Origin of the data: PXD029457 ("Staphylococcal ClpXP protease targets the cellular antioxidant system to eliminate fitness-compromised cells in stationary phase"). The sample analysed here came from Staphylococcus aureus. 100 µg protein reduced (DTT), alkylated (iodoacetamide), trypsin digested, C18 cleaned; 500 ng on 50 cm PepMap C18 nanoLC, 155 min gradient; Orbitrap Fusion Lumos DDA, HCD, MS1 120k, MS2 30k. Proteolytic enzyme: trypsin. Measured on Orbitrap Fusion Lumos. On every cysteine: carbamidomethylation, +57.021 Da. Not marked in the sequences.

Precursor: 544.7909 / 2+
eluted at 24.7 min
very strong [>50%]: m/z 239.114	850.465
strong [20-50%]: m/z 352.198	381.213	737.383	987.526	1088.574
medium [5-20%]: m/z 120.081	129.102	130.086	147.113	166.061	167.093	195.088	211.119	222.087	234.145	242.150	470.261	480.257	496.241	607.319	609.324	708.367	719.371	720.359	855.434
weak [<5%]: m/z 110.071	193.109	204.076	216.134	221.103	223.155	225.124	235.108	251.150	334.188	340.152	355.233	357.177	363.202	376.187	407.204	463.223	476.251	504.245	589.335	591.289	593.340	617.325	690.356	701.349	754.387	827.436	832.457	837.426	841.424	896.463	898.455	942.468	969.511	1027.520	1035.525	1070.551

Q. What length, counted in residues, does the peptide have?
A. The peptide has 9 residues.

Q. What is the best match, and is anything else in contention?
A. {"THIQLDFSK": "99%"}

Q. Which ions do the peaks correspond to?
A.
110.071: immonium H
120.081: immonium F
129.102: y1-H2O
130.086: y1-NH3
147.113: y1
211.119: a2
216.134: y2-H2O
221.103: b2-H2O
223.155: internal HI-CO
234.145: y2
235.108: internal FS
239.114: b2
242.150: internal IQ
251.150: internal HI
334.188: b3-H2O
352.198: b3
355.233: internal IQL
357.177: internal QLD
363.202: y3-H2O
376.187: internal LDF
381.213: y3
470.261: internal IQLD
480.257: b4
496.241: y4
504.245: internal QLDF
593.340: b5
609.324: y5
690.356: b6-H2O
708.367: b6
719.371: y6-H2O
720.359: y6-NH3
737.383: y6
827.436: a7
832.457: y7-H2O
837.426: b7-H2O
850.465: y7
855.434: b7
942.468: b8
969.511: y8-H2O
987.526: y8
1088.574: p

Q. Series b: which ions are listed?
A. b2, b3, b4, b5, b6, b7 and b8.

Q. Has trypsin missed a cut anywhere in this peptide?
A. Zero.

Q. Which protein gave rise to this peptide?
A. Glucose-6-phosphate isomerase (pgi, P64194), residues 2 to 10.

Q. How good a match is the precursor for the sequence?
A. +1.0 ppm, based on a calculated m/z of 544.7904.